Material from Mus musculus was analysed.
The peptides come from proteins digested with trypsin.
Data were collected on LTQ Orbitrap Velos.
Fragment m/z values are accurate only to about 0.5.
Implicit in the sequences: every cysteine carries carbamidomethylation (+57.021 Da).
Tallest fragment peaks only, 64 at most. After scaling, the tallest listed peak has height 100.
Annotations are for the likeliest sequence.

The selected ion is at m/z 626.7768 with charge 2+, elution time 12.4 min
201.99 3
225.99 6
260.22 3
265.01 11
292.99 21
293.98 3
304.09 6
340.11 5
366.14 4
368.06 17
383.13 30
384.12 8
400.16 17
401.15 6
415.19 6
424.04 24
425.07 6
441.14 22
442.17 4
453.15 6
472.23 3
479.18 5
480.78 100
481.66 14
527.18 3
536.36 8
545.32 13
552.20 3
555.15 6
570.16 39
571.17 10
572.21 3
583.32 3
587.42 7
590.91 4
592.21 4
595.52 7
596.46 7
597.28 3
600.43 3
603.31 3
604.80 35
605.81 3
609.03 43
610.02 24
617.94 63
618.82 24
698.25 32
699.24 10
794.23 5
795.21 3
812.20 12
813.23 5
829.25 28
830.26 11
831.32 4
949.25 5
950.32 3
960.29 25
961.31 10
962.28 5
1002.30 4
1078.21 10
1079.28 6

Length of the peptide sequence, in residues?
Peptide length = 9 residues.

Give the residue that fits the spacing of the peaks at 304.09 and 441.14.
Measured gap 137.05 versus residue mass 137.06: a match to histidine (H).

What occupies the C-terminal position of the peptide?
Arginine, written R.

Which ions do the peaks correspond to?
y2 +ER 304.09
y3 +H 441.14
y4 +E 570.16
y5 +K 698.25
y6 +M 829.25
y6++ 415.19
y7 +M 960.29
y7++ 480.78
y8++ +E 545.32
b2 +YE 292.99
b3 +M 424.04
b4 +M 555.15
b6 +KE 812.20
b7 +H 949.25
b8 +E 1078.21
y4-H2O 552.20
y8-H2O++ 536.36
b6-H2O 794.23
a2 265.01
precursor-H2O++ 617.94
b3 iso1 425.07
y3 iso1 442.17
y4 iso1 571.17
y5 iso1 699.24
b6 iso1 813.23
y6 iso1 830.26
b7 iso1 950.32
y7 iso1 961.31
b8 iso1 1079.28

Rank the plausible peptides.
YEMMKEHER
Assignment confidence: secure
Could also be: -

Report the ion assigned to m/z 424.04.
The annotation at m/z 424.04 is b3, which stands for the first 3 residues (YEM), charge 1+.

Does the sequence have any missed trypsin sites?
The sequence shows 1: after K5.

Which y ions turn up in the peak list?
y2, y3, y4, y5, y6, y7 and y8.

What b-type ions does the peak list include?
b2, b3, b4, b6, b7 and b8.